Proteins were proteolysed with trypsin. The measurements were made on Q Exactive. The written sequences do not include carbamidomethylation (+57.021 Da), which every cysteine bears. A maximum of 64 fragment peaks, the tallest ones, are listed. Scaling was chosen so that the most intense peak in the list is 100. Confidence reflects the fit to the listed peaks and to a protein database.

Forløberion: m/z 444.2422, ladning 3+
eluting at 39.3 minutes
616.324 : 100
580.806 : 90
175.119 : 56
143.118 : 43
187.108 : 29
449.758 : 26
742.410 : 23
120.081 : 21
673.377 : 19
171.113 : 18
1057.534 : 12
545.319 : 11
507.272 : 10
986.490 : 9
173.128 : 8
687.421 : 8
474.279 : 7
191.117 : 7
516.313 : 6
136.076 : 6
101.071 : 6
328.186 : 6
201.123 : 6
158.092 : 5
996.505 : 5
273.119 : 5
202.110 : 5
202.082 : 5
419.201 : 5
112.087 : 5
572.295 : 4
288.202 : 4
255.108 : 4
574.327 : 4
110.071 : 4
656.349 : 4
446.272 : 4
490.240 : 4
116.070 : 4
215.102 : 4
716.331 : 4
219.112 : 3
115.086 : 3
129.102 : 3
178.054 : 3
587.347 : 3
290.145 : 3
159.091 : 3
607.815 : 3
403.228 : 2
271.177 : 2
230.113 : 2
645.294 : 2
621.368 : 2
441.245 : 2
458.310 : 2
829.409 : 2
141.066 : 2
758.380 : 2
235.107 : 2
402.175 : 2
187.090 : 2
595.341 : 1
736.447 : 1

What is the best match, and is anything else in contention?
{"VAFDRPELLDR": "near certain"}

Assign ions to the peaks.
immonium R-NH3	112.09
immonium F	120.08
a_2	143.12
y_1-NH3	158.09
b_2	171.11
y_1	175.12
internal AF-CO	191.12
internal AF	219.11
y_2-NH3	273.12
y_2	290.15
y_3	403.23
internal FDR	419.20
y_7-NH3^2+	441.25
y_7^2+	449.76
internal AFDR	490.24
y_8^2+	507.27
y_4	516.31
y_9-NH3^2+	572.30
y_9^2+	580.81
y_10-NH3^2+	607.82
y_10^2+	616.32
y_6	742.41
y_8-NH3	996.51

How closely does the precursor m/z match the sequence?
Calc. m/z 444.2420, error +0.5 ppm.

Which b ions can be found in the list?
b2.

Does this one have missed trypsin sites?
It has none.

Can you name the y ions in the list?
y1, y2, y3, y4, y6, y7, y8, y9 and y10.